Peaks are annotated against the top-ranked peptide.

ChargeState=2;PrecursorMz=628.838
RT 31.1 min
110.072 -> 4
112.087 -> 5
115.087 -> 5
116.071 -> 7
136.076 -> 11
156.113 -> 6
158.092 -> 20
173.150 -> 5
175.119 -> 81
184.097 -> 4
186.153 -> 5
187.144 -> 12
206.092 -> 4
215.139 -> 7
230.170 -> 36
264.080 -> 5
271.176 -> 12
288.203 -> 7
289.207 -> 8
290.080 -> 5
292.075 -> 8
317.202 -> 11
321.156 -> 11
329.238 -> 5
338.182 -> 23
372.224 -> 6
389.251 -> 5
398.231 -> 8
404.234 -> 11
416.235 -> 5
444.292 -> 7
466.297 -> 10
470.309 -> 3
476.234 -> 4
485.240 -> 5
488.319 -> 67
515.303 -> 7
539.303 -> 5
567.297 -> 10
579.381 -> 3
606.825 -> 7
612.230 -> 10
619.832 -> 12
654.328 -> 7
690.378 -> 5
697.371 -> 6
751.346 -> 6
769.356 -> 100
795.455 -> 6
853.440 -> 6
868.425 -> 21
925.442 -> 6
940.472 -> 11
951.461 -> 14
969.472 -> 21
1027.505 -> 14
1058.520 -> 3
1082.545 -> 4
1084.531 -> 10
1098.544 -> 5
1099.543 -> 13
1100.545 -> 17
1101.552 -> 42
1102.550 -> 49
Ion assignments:
mz,ion
175.12,y1
288.20,y2
389.25,y3
488.32,y4
690.38,y6
853.44,y7
940.47,y8
317.20,b1
404.23,b2
567.30,b3
654.33,b4
769.36,b5
868.43,b6
969.47,b7
158.09,y1-NH3
271.18,y2-NH3
372.22,y3-NH3
470.31,y4-H2O
751.35,b5-H2O
951.46,b7-H2O
289.21,a1
539.30,a3
619.83,precursor-H2O^2
187.14,TI-CO internal
215.14,TI internal
112.09,imm. R-NH3
136.08,imm. Y
230.17,tag ion
Peptide: [TMT6plex]-SSYSDVTIR [0.99]
Mods: a TMT 6/10/11-plex tag on the N-terminus
Elemental formula: C51[13C]4H90N13[15N]O19
Intensity explained: 61%
Backbone bonds with an ion: 8 of 8
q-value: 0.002
Protein's organism: Rattus norvegicus
Cleavage: one end was not made by the enzyme
Order not fixed by the main ion series: none

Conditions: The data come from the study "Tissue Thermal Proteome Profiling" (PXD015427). Origin (species): Rattus norvegicus. Heated tissue or blood lysates processed with modified SP3, trypsin digestion, TMT10 labelling; shotgun LC-MS/MS on Q Exactive and Orbitrap Fusion Lumos. The proteins were cleaved with trypsin. Note that fragmentation was by HCD.